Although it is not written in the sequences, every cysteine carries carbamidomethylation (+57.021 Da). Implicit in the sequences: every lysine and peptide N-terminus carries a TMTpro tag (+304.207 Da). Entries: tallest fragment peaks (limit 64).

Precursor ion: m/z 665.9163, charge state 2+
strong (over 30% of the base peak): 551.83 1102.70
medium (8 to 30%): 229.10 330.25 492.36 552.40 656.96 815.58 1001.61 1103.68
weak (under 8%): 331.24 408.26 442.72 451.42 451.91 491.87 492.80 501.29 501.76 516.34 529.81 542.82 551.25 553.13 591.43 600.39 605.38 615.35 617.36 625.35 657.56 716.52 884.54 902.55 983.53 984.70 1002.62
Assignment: AGLAVVSVTPL - 99%
PTMs: only the fixed ones
Monoisotopic mass: 1329.8192 Da
Error: -0.9 ppm
Bond coverage: 5 of 10
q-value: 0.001
Protein match: O-methyltransferase, family 2 (KY5_6801, A0A291QJB7)
Position in protein: 320-330
Species: Streptomyces formicae
Assigned peaks:
| m/z | ion |
|---|---|
| 229.10 | y_2 |
| 330.25 | y_3 |
| 516.34 | y_5 |
| 615.35 | y_6 |
| 716.52 | b_5 |
| 815.58 | b_6 |
| 902.55 | b_7 |
| 1001.61 | b_8 |
| 1102.70 | b_9 |
| 884.54 | b_7-H2O |
| 983.53 | b_8-H2O |
| 656.96 | parent-H2O^2+ |
| 984.70 | b_8-H2O M+1 |
| 1002.62 | b_8 M+1 |
| 1103.68 | b_9 M+1 |

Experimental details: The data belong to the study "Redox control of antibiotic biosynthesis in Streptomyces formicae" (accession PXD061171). The specimen is from Streptomyces formicae. The digesting enzyme was trypsin. Instrument used: Orbitrap Eclipse. Fragmentation used: CID. MS2 resolution: low (0.5 m/z tolerance).